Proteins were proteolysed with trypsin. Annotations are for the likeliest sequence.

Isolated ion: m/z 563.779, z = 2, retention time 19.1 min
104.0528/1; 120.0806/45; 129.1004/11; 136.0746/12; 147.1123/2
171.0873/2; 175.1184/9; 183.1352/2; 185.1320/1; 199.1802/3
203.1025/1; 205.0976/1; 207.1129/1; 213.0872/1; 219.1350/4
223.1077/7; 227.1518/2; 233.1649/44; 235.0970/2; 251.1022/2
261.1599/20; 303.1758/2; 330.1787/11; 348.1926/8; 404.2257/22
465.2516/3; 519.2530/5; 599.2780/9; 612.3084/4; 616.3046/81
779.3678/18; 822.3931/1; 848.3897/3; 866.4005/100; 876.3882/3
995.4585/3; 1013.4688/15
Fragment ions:
175.1184	y(1) +R
303.1758	y(2) +Q
404.2257	y(3) +T
519.2530	y(4) +D
616.3046	y(5) +P
779.3678	y(6) +Y
866.4005	y(7) +S
1013.4688	y(8) +F
261.1599	b(2) +LF
348.1926	b(3) +S
599.2780	y(5)-NH3
848.3897	y(7)-H2O
995.4585	y(8)-H2O
330.1787	b(3)-H2O
233.1649	a(2)
213.0872	internal-PD
223.1077	internal-SY-CO
251.1022	internal-SY
120.0806	imm(F)
136.0746	imm(Y)
Candidate: LFSYPDTQR (confident, 99%)
Mods: none | Molecular formula: C51H75N13O16 | Share of listed intensity explained: 90% | Bond coverage: 8 of 8 | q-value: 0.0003 | Observed mass: 1125.543 Da | Order taken from the database: none